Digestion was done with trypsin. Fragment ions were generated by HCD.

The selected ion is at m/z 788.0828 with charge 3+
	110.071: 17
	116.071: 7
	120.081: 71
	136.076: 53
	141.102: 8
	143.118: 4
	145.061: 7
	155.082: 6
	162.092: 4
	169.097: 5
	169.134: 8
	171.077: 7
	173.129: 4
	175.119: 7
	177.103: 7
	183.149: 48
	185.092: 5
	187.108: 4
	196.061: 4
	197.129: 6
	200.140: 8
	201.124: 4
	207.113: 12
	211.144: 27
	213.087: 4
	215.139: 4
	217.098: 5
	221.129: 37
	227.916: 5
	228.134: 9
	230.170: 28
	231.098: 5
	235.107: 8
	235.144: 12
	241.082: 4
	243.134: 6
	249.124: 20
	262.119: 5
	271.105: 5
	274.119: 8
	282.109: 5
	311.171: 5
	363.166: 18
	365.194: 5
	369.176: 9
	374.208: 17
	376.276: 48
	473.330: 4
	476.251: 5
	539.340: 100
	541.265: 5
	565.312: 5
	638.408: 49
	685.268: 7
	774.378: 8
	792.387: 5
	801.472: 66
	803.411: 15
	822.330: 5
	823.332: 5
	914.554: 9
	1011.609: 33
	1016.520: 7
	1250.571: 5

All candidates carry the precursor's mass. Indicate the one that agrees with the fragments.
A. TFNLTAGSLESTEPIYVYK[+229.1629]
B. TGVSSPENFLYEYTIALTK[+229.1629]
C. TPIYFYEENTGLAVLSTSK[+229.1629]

A, namely TFNLTAGSLESTEPIYVYK[+229.1629].

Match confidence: near certain, 99%
Interpreted peaks: 539.34 y2, 120.08 imm(F), 801.47 y4, 136.08 imm(Y), 638.41 y3, 183.15 internal PI-CO, 376.28 y1, 221.13 a2, 1011.61 y6, 230.17 cleaved tag, 211.14 internal PI, 249.12 b2, 363.17 b3, 374.21 internal PIY, 914.55 y5, 228.13 internal NL, 200.14 internal NL-CO, 774.38 b8-H2O, 145.06 internal GS, 197.13 internal LT-H2O, 243.13 internal LE, 476.25 b4, 262.12 internal FN, 231.10 internal TE, 792.39 b8, 213.09 internal TE-H2O, 215.14 internal LT, 173.13 internal SL-CO, 201.12 internal SL